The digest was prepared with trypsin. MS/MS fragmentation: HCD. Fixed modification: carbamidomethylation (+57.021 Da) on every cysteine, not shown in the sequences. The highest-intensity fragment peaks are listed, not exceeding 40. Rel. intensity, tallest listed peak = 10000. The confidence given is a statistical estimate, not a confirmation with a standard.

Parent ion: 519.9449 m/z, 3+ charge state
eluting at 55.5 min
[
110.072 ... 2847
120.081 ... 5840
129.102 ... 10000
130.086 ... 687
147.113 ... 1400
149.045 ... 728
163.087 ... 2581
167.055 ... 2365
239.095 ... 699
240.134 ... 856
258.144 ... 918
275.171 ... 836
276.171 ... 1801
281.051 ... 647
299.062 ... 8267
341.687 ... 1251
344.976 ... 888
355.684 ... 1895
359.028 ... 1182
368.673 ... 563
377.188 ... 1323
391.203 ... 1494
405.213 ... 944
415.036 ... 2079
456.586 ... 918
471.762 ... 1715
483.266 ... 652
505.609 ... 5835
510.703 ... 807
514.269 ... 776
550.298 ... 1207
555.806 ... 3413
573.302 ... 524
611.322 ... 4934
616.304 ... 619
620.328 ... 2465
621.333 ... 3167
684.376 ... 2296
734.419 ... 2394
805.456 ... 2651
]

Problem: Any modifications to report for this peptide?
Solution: Yes. The peptide carries the following: carbamylation on the N-terminus.

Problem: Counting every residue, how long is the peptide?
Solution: A total of 13 residues.

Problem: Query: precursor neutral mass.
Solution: 1556.813 Da, i.e. (m/z − 1.00728) × 3.

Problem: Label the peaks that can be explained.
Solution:
147.113: y(1) +K
275.171: y(2) +Q
550.298: y(4) +FQ
621.333: y(5) +A
734.419: y(6) +L
805.456: y(7) +A
471.762: y(8)^2 +H
555.806: y(10)^2 +PA
620.328: y(11)^2 +E
684.376: y(12)^2 +K
456.586: y(12)^3
616.304: b(5)
377.188: b(6)^2 +H
129.102: y(1)-H2O
130.086: y(1)-NH3
258.144: y(2)-NH3
611.322: y(11)-H2O^2
368.673: b(6)-NH3^2
163.087: a(1)
514.269: precursor-NH3^3
110.072: immonium H
120.081: immonium F

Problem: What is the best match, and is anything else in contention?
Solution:
1. [Carbamyl]-FKEPAHALAFQQK, probability 99%